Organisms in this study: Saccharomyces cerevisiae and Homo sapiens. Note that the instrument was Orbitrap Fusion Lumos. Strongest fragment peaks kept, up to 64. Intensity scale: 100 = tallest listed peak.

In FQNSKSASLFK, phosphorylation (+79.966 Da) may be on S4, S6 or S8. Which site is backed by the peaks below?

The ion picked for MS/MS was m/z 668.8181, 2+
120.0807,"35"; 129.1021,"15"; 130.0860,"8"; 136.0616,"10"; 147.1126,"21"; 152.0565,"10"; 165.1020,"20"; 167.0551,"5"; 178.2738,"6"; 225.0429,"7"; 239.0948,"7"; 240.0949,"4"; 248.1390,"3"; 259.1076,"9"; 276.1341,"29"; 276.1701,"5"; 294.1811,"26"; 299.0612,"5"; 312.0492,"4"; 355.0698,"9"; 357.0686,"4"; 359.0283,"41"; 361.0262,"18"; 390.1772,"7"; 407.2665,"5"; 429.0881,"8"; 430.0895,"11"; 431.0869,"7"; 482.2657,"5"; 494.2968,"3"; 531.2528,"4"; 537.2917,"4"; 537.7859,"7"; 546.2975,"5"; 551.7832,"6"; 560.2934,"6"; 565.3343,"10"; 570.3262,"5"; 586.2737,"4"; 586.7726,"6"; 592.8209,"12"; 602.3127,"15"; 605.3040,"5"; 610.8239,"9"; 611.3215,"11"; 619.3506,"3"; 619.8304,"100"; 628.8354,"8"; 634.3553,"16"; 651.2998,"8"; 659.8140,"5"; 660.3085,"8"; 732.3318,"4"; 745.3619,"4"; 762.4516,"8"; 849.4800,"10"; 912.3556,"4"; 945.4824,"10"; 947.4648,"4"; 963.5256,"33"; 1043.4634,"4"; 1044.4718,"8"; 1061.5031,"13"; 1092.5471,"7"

Site assignment: S6 (FQNSKS(+79.97)ASLFK). Supporting ion data: b5 at 605.3040 and y6 at 732.3318. Fit: S6, not S4. A fit to y4 at 494.2968 and y5 at 565.3343 is obtained with S6 and not with S8.

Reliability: very high
Identified fragments:
120.0807,imm. F
129.1021,y1-H2O
130.0860,y1-NH3
147.1126,y1
248.1390,a2
259.1076,b2-NH3
276.1341,b2
276.1701,y2-H2O
294.1811,y2
390.1772,b3
407.2665,y3
482.2657,y9-H3PO4^2+
494.2968,y4
531.2528,y9^2+
546.2975,y10-H3PO4^2+
565.3343,y5
586.2737,y10-H2O^2+
605.3040,b5
619.8304,p-H3PO4^2+
634.3553,y6-H3PO4
659.8140,p-H2O^2+
660.3085,p-NH3^2+
732.3318,y6
745.3619,b7-H3PO4
762.4516,y7-H3PO4
849.4800,y8-H3PO4
912.3556,b8-H2O
945.4824,b9-H3PO4
947.4648,y8
963.5256,y9-H3PO4
1043.4634,b9
1044.4718,y9-NH3
1061.5031,y9
1092.5471,b10-H3PO4